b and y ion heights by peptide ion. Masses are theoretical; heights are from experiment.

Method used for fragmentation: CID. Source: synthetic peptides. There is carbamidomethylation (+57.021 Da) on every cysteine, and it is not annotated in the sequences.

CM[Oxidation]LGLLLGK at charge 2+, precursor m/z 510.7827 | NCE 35
(147.113, 45) = y1
(204.134, 318) = y2
(308.073, 272) = b2
(317.218, 363) = y3
(357.250, 136) = y7 2+
(421.157, 272) = b3
(430.302, 363) = y4
(478.179, 91) = b4
(543.386, 91) = y5
(591.263, 136) = b5
(600.408, 726) = y6
(704.347, 182) = b6
(713.492, 999) = y7
(817.431, 318) = b7
(874.453, 454) = b8

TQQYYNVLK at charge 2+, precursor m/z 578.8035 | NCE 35
(230.114, 260) = b2
(260.197, 30) = y2
(358.172, 70) = b3
(359.265, 20) = y3
(464.250, 20) = y7 2+
(473.308, 60) = y4
(521.235, 60) = b4
(528.280, 30) = y8 2+
(636.372, 150) = y5
(684.299, 30) = b5
(798.342, 10) = b6
(799.435, 310) = y6
(897.410, 30) = b7
(927.493, 999) = y7
(1010.494, 40) = b8

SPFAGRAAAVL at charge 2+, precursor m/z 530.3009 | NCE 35
(185.092, 10) = b2
(231.170, 80) = y2
(302.207, 20) = y3
(332.160, 40) = b3
(373.245, 40) = y4
(379.701, 30) = b8 2+
(403.198, 50) = b4
(415.219, 320) = b9 2+
(438.259, 80) = y9 2+
(464.754, 999) = b10 2+
(486.785, 50) = y10 2+
(600.383, 20) = y6
(616.320, 30) = b6
(657.404, 120) = y7
(687.357, 30) = b7
(728.441, 80) = y8
(758.394, 120) = b8
(829.432, 400) = b9
(875.510, 50) = y9
(928.500, 120) = b10

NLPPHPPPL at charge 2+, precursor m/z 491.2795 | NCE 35
(228.134, 280) = b2
(229.155, 30) = y2
(325.187, 30) = b3
(377.716, 569) = y7 2+
(423.260, 80) = y4
(425.732, 220) = b8 2+
(434.258, 40) = y8 2+
(559.299, 50) = b5
(560.319, 20) = y5
(657.372, 40) = y6
(754.425, 999) = y7
(850.457, 40) = b8

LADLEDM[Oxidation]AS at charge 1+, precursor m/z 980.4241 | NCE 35
(413.239, 20) = b4
(439.149, 30) = y4
(542.282, 70) = b5
(568.192, 40) = y5
(657.309, 170) = b6
(681.276, 60) = y6
(796.303, 100) = y7
(804.344, 430) = b7
(875.382, 999) = b8

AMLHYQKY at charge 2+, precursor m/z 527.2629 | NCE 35
(182.081, 170) = y1
(203.085, 250) = b2
(301.153, 20) = y4 2+
(310.176, 300) = y2
(316.169, 60) = b3
(369.682, 230) = y5 2+
(426.224, 909) = y6 2+
(436.726, 679) = b7 2+
(438.235, 130) = y3
(453.228, 360) = b4
(491.744, 210) = y7 2+
(601.298, 470) = y4
(616.291, 260) = b5
(738.357, 589) = y5
(744.350, 999) = b6
(851.441, 330) = y6
(872.445, 370) = b7

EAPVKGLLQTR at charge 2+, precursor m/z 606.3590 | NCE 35
(404.225, 53) = y3
(408.259, 140) = y7 2+
(506.319, 999) = y9 2+
(517.309, 70) = y4
(541.838, 333) = y10 2+
(630.393, 53) = y5
(687.415, 543) = y6
(815.510, 175) = y7
(914.578, 35) = y8
(1011.631, 35) = y9